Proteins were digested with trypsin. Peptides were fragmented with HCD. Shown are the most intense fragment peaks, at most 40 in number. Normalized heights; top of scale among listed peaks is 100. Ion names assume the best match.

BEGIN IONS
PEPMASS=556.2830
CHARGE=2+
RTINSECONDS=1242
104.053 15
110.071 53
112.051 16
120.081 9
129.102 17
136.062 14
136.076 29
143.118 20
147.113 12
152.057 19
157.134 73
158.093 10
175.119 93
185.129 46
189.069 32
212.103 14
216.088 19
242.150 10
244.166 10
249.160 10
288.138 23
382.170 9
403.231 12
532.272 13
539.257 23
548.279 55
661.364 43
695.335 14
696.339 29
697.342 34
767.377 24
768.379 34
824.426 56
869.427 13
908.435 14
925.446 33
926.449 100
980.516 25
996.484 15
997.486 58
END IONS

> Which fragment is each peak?
175.119 y1; 824.426 y7; 548.279 y5; 661.364 y6; 189.069 b2; 136.076 immonium Y; 980.516 y9; 288.138 b3; 104.053 immonium M; 158.093 y1-NH3

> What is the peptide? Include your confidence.
MGVYIGQSTR - 99%

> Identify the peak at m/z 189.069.
You are looking at b2 at m/z 189.069, which corresponds to the first 2 residues (MG), charge 1+.

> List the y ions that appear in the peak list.
y1, y5, y6, y7 and y9.

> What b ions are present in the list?
b2 and b3.

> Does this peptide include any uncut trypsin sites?
It has none.